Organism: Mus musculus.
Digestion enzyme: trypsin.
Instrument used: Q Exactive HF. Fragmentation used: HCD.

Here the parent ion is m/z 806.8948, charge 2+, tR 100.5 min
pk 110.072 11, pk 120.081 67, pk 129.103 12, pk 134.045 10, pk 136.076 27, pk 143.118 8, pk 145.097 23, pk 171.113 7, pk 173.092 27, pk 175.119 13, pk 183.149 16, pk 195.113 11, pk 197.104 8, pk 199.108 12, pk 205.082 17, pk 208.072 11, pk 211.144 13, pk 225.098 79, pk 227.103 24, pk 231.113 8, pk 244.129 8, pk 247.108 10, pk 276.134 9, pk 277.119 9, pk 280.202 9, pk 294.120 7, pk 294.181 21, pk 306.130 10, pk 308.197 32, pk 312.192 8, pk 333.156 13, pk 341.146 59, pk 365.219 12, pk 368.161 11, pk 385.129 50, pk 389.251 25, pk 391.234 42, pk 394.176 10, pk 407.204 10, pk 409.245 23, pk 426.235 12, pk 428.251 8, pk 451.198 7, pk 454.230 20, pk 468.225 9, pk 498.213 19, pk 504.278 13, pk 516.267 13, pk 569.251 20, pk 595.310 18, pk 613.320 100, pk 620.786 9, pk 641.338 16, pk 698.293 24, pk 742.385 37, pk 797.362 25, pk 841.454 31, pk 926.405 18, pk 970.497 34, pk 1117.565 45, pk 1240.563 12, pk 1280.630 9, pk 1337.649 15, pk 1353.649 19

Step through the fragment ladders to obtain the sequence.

Precursor: m/z 806.8948; charge: 2+; neutral mass: 1611.775 Da.

The y ladder begins at 19.018 (water plus a proton) and is read from the C-terminus:
y1 175.119: +156.101 = R
y3 389.251: +214.132 = a gap consistent with L/I + T
y4 504.278: +115.027 = D
y5 641.338: +137.060 = H
y6 742.385: +101.047 = T
y7 841.454: +99.069 = V
y8 970.497: +129.043 = E
y9 1117.565: +147.068 = F
y10 1280.630: +163.065 = Y
y11 1337.649: +57.019 = G
How far from the last y ion to MH+? 275.13 = a gap consistent with F + Q, or K + M(+15.99)

The b ions, taken from the N-terminus, build up from a proton (1.007):
b? 276.134: +275.127 = a gap consistent with F + Q, or K + M(+15.99)
b? 333.156: +57.022 = G

Together the steps give <gap 275.127>GYFEVTHD<gap 214.132>R, with each open stretch written as its mass.

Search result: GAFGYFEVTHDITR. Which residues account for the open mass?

GAF accounts for the 275.127 gap (calc. 275.127).
IT accounts for the 214.132 gap (calc. 214.132).
Peptide mass: 1611.768 Da (calculated).

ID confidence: high, 99%
Assignments: 110.072 = imm(H), 120.081 = imm(F), 136.076 = imm(Y), 175.119 = y1, 276.134 = b3, 333.156 = b4, 368.161 = internal-FGY, 389.251 = y3, 504.278 = y4, 641.338 = y5, 742.385 = y6, 841.454 = y7, 970.497 = y8, 1117.565 = y9, 1280.630 = y10, 1337.649 = y11